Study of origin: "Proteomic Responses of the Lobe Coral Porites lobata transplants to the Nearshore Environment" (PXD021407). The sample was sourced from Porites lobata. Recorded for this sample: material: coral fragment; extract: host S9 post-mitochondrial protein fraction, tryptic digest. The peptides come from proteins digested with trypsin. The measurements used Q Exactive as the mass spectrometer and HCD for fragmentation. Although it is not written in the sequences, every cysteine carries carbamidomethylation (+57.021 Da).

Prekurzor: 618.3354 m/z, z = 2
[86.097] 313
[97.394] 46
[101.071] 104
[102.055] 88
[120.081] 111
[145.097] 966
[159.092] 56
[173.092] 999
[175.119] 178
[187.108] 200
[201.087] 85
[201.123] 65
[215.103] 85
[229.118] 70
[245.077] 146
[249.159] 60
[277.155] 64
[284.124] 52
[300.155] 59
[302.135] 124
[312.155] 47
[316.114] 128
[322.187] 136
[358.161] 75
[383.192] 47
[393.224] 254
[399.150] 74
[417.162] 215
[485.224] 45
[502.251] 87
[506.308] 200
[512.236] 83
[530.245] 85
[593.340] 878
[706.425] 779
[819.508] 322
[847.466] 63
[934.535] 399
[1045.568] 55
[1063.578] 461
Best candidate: TAEDLLSIAFR
Chance of being right: 99%
PTMs: none
Elemental formula: C55H90N14O18
Monoisotopic mass: 1234.6558 Da
Precursor mass error: +0.4 ppm
Share of listed intensity explained: 89%
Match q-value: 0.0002
Identified fragments:
immonium L/I 86.097
immonium E 102.055
immonium F 120.081
a2 145.097
b2 173.092
y1 175.119
internal AE 201.087
internal LS 201.123
internal DL 229.118
internal ED 245.077
b3-H2O 284.124
b3 302.135
internal AED 316.114
y2 322.187
internal EDL 358.161
y3 393.224
b4-H2O 399.150
b4 417.162
a5 502.251
y4 506.308
b5-H2O 512.236
b5 530.245
y5 593.340
y6 706.425
y7 819.508
y8 934.535
y9-H2O 1045.568
y9 1063.578